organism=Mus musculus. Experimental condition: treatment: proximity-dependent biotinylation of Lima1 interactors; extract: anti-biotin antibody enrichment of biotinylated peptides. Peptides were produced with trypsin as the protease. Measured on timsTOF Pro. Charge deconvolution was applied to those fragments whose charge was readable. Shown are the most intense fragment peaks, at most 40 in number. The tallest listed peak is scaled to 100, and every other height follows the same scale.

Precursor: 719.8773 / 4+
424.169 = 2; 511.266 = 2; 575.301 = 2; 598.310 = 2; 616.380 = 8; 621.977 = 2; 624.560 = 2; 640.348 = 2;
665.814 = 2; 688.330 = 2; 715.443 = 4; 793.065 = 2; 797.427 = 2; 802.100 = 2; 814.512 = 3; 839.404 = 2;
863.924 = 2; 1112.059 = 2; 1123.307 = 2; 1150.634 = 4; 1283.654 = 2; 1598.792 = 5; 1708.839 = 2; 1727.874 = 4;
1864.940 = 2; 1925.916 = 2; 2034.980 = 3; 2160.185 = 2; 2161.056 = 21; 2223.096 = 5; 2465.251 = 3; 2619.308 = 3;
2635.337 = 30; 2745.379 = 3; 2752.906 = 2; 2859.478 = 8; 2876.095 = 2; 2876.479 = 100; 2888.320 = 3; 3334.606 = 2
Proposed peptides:
  LQGLNKPVYHQLSDC(cam)GDHVVIINTR, 0.90
PTMs: carbamidomethylation on C15; Share of listed intensity explained: 71%; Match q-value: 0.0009; Organism: Mus musculus
Peaks accounted for: 616.380 -> y5 | 621.977 -> y16+++ | 688.330 -> b18+++ | 715.443 -> y6 | 797.427 -> b14++ | 814.512 -> y7 | 863.924 -> y15++ | 1112.059 -> y19++ | 1150.634 -> b10 | 1283.654 -> y11 | 1598.792 -> y14 | 1708.839 -> y15-H2O | 1925.916 -> b17 | 2223.096 -> y19 | 2465.251 -> y21 | 2635.337 -> y23 | 2745.379 -> y24-H2O | 2876.479 -> parent